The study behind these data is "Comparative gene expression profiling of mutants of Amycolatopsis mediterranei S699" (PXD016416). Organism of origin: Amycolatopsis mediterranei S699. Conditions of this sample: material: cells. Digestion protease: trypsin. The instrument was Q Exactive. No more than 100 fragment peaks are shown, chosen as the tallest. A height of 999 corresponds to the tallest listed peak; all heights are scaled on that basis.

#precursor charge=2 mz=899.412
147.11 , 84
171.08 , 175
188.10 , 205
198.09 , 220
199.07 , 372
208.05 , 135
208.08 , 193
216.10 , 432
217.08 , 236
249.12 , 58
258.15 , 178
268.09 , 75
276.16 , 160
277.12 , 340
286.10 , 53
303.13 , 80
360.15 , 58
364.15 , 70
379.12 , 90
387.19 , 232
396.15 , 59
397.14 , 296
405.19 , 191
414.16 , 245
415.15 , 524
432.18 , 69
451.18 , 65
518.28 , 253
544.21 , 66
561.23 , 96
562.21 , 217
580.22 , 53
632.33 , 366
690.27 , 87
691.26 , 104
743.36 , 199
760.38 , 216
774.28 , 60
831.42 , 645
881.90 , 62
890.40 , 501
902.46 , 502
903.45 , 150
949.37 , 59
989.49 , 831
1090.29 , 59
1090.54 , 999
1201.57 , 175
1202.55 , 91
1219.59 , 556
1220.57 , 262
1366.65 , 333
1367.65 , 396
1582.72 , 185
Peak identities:
147.11	y1+
276.16	y2+
405.19	y3+
518.28	y4+
632.33	y5+
760.38	y6+
831.42	y7+
902.46	y8+
989.49	y9+
1090.54	y10+
1219.59	y11+
1366.65	y12+
1582.72	y14+
216.10	b2+
303.13	b3+
432.18	b4+
258.15	y2-H2O+
387.19	y3-H2O+
743.36	y6-NH3+
1201.57	y11-H2O+
1202.55	y11-NH3+
198.09	b2-H2O+
199.07	b2-NH3+
286.10	b3-NH3+
414.16	b4-H2O+
415.15	b4-NH3+
561.23	b5-H2O+
562.21	b5-NH3+
690.27	b6-H2O+
691.26	b6-NH3+
188.10	a2+
890.40	precursor-H2O++
217.08	int. SE
249.12	int. EF-CO
277.12	int. EF
364.15	int. SEF
451.18	int. SSEF
1367.65	y12+ isotope
First choice: QSSEFETSAAQNLEEK (almost certain)
Monoisotopic mass: 1796.8065 Da; Share of listed intensity explained: 85%; Organism: Amycolatopsis mediterranei; Observed mass: 1796.809 Da